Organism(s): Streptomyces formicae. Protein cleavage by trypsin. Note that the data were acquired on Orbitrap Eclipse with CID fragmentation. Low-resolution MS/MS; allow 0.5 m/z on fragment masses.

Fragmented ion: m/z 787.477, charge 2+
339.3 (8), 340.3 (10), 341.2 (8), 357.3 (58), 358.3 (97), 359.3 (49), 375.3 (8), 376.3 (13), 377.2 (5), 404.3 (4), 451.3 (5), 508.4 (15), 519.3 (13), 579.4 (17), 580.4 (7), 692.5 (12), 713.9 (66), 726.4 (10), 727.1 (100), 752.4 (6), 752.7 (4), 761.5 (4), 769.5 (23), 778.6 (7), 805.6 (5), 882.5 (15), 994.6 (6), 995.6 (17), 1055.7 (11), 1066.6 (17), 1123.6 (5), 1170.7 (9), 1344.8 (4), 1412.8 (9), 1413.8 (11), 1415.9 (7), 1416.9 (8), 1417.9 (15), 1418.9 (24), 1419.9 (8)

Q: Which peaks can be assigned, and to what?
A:
451.3 → y1 +K[+304.2071]
508.4 → y2 +G
579.4 → y3 +A
692.5 → y4 +L
805.6 → y5 +L
1055.7 → y7 +SY
1170.7 → y8 +D
404.3 → b1 +[+304.2071]-V
519.3 → b2 +D
769.5 → b4 +SY
882.5 → b5 +L
995.6 → b6 +L
1066.6 → b7 +A
1123.6 → b8 +G
752.4 → b4-NH3
376.3 → a1
778.6 → prec-H2O++
580.4 → y3 M+1

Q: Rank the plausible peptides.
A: [+304.2071]-VDSYLLAGK[+304.2071]
P(correct): 99%

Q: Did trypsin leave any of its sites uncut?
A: No missed sites.